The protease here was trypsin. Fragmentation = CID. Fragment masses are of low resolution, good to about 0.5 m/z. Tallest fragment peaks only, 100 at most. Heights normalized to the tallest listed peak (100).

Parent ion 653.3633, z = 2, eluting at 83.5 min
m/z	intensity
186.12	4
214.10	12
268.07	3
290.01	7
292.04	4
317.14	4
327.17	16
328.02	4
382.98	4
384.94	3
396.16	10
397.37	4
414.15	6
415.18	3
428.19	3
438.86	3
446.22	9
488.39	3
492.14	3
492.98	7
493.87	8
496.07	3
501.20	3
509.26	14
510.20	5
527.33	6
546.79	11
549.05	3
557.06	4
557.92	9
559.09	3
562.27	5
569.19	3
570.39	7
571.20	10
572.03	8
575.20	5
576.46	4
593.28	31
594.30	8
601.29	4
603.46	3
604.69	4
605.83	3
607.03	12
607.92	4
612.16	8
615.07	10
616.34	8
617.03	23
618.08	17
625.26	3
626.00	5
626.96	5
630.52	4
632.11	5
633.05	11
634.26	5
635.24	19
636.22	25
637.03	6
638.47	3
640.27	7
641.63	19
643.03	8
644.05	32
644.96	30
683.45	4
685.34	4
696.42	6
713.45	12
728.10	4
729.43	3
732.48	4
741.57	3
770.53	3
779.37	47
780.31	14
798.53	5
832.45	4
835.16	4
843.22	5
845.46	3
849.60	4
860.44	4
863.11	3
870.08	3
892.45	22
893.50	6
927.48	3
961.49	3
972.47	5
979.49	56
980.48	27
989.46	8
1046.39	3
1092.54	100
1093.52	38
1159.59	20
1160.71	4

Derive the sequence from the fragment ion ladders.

From precursor m/z 653.3633 and charge 2+, the neutral mass comes to 1304.712 Da.

y series, read from the C-terminus, beginning at water plus a proton (19.018):
y? 317.14: +298.12 = an unresolved gap
y? 446.22: +129.08 = E
y? 593.28: +147.06 = F
y? 779.37: +186.09 = W
y? 892.45: +113.08 = L/I
y? 979.49: +87.04 = S
y? 1092.54: +113.05 = L/I
Gap between the last y ion and the whole peptide (MH+): 213.18 = perhaps G + R, or N + V (order unknown)

Reading from the N-terminal end, the b series starts at a proton (1.007):
b2 214.10: +213.09 = perhaps G + R, or N + V (order unknown)
b3 327.17: +113.07 = L/I
b4 414.15: +86.98 = S
b5 527.33: +113.18 = L/I
b6 713.45: +186.12 = W
b7 860.44: +146.99 = F
b8 989.46: +129.02 = E
b10 1159.59: +170.13 = perhaps A + V, or G + L/I (order unknown)
From the last b ion to the whole peptide (MH+ - H2O): 128.12 = K/Q

Result: <gap 213.09>LSLWFE<gap 170.13>(K/Q), incomplete where a mass is shown. Mass does not tell L from I, so L stands for either.

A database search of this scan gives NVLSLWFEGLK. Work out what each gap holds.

NV accounts for the 213.09 gap (calc. 213.111).
GL accounts for the 170.13 gap (calc. 170.106).
Its calculated mass is 1304.713 Da, and the precursor gives 1304.712.

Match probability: 99%
Ion assignments: 1092.54 [y9], 979.49 [y8], 779.37 [y6], 1093.52 [y9 13C], 644.05 [precursor-H2O²⁺], 593.28 [y5], 980.48 [y8 13C], 892.45 [y7], 1159.59 [b10], 327.17 [b3], 509.26 [b5-H2O], 780.31 [y6 13C], 214.10 [b2], 713.45 [b6], 546.79 [y9²⁺], 396.16 [b4-H2O], 446.22 [y4], 989.46 [b8], 594.30 [y5 13C], 414.15 [b4], 893.50 [y7 13C], 527.33 [b5], 696.42 [b6-NH3], 575.20 [y5-H2O], 972.47 [b8-NH3], 1160.71 [b10 13C], 685.34 [a6], 317.14 [y3], 860.44 [b7], 832.45 [a7], 186.12 [a2], 428.19 [y4-H2O]